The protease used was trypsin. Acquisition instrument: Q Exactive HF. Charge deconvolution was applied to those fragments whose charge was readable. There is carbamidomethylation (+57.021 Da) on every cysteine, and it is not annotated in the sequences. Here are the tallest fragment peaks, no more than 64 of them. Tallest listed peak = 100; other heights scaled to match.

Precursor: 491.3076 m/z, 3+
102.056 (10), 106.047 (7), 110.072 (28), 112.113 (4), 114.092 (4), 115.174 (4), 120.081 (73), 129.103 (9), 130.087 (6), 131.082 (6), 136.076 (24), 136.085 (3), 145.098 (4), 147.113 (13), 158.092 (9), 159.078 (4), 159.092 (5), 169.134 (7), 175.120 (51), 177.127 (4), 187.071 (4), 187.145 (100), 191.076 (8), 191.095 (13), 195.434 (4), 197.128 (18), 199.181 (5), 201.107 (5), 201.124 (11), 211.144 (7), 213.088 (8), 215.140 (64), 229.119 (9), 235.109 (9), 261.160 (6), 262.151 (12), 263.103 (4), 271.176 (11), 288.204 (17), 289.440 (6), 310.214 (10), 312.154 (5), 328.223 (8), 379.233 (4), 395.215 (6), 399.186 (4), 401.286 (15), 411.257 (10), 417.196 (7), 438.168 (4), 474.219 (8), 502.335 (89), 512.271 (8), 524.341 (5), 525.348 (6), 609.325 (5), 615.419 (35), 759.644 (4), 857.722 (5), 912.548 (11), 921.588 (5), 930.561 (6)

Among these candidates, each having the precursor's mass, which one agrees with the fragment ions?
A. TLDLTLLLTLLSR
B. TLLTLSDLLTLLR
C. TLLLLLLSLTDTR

TLLTLSDLLTLLR, choice B. Matching the b and y ions to the spectrum gives 3 for A, 8 for B and 3 for C.

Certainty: very strong, 99%
Fragment ions:
y1-NH3	158.092
y1	175.120
a2	187.145
b2-H2O	197.128
internal-LS	201.124
b2	215.140
internal-DL	229.119
y2-NH3	271.176
y2	288.204
b3-H2O	310.214
b3	328.223
y3	401.286
b4-H2O	411.257
internal-TLSD	417.196
y4	502.335
b5-H2O	524.341
y5	615.419
y8-H2O	912.548
y8	930.561